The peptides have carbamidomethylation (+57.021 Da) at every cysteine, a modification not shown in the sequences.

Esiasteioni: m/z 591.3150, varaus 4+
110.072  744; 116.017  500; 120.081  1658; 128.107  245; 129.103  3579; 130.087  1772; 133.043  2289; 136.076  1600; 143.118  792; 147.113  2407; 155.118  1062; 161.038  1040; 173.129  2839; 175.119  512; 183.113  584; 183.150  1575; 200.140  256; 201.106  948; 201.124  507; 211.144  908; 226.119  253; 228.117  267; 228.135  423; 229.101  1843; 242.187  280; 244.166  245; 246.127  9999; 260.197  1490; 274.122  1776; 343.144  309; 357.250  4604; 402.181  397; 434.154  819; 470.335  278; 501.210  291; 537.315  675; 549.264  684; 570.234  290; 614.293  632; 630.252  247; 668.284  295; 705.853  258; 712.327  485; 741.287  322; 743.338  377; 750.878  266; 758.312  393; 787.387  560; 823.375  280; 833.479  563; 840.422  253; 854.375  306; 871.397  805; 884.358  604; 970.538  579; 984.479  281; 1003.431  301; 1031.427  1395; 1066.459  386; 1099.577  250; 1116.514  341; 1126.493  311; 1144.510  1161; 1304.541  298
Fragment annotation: 136.076 is imm(Y) | 143.118 is a2 | 549.264 is y5 | 175.119 is y1 | 712.327 is y6 | 228.135 is b3 | 200.140 is a3 | 840.422 is y7
Suggested sequence: GLGLKPENLEKDLDKYSESAR 0.90
PTMs: none | Error: +5.6 ppm | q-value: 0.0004 | From protein: Lysophosphatidylcholine acyltransferase 1 (Lpcat1, Q3TFD2) | Position in protein: 340-360 | Organism: Mus musculus | Neutral mass: 2361.231 Da | Order taken from the database: G1-G3, L4-D14, S17-A20

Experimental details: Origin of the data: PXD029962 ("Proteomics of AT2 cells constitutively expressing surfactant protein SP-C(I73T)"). Biological source: Mus musculus. Protease: trypsin. Instrument used: Q Exactive HF. Fragmentation used: HCD.